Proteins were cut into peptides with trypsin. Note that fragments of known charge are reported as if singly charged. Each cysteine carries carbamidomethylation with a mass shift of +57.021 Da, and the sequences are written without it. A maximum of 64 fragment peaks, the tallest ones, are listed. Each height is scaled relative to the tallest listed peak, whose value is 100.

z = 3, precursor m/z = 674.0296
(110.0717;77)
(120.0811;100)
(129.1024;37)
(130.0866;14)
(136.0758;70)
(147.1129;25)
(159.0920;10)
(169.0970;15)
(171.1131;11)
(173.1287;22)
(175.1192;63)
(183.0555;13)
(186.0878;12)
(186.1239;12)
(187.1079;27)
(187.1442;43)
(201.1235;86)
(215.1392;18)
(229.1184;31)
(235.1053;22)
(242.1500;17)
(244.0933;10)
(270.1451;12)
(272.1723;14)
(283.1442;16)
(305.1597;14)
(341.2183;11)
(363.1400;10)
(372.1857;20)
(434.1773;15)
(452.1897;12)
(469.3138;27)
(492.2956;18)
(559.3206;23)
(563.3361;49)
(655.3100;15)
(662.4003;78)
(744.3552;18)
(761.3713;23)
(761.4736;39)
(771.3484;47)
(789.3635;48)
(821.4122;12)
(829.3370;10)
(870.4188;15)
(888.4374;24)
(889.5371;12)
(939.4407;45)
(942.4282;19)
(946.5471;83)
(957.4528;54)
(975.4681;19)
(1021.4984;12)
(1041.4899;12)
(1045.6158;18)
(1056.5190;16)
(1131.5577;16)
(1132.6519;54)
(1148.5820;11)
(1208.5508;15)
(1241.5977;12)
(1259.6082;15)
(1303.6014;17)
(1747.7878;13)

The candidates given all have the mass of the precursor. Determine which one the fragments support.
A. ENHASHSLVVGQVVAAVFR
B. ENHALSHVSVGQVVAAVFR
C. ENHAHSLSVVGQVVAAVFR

Answer: B (ENHALSHVSVGQVVAAVFR). Match counts for b and y ions: 13 for A, 17 for B and 14 for C.

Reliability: 99%
Peak labels: 110.0717: imm. H, 120.0811: imm. F, 169.0970: VS-H2O internal, 171.1131: VA internal, 173.1287: LS-CO internal, 175.1192: y1, 186.0878: GQ internal, 187.1079: VS internal, 201.1235: LS internal, 242.1500: VAA internal, 244.0933: b2, 283.1442: b5++, 305.1597: y2-NH3, 341.2183: VVAA internal, 363.1400: b3-H2O, 434.1773: b4-H2O, 452.1897: b4, 492.2956: y4, 563.3361: y5, 662.4003: y6, 761.3713: a7, 761.4736: y7, 771.3484: b7-H2O, 789.3635: b7, 870.4188: b8-H2O, 888.4374: b8, 889.5371: y8, 946.5471: y9, 957.4528: b9-H2O, 975.4681: b9, 1045.6158: y10, 1056.5190: b10-H2O, 1131.5577: b11, 1132.6519: y11, 1241.5977: b12-H2O, 1259.6082: b12